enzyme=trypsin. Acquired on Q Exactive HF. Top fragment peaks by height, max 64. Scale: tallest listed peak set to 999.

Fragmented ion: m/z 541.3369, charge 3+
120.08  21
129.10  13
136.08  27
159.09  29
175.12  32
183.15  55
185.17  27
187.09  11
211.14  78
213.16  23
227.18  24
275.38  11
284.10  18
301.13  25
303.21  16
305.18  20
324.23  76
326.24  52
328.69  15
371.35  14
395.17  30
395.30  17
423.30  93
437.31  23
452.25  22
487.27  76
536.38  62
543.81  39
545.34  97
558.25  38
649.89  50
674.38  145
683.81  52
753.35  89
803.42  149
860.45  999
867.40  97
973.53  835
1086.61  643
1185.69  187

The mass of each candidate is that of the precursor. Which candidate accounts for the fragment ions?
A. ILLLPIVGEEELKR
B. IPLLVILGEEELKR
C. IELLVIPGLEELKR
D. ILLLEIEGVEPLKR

B, sequence IPLLVILGEEELKR. Counting the matched b and y ions gives 7 for A, 16 for B, 4 for C and 3 for D.

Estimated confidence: very high, 99%
Labelled peaks: {"y1": 175.12, "a2": 183.15, "LV-CO internal": 185.17, "b2": 211.14, "LV internal": 213.16, "LL internal": 227.18, "y2": 303.21, "b3": 324.23, "LLV internal": 326.24, "y5-H2O++": 328.69, "PLLV internal": 423.30, "b4": 437.31, "y8++": 487.27, "b5": 536.38, "y9++": 543.81, "y4": 545.34, "y11++": 649.89, "y5": 674.38, "y6": 803.42, "y7": 860.45, "y8": 973.53, "y9": 1086.61, "y10": 1185.69}
Probably mixed in: AWWNVVNWDFASK, 3+, precursor 541.60. Ions: y3 305.18, y4 452.25, b4 558.25, y6 753.35, y7 867.40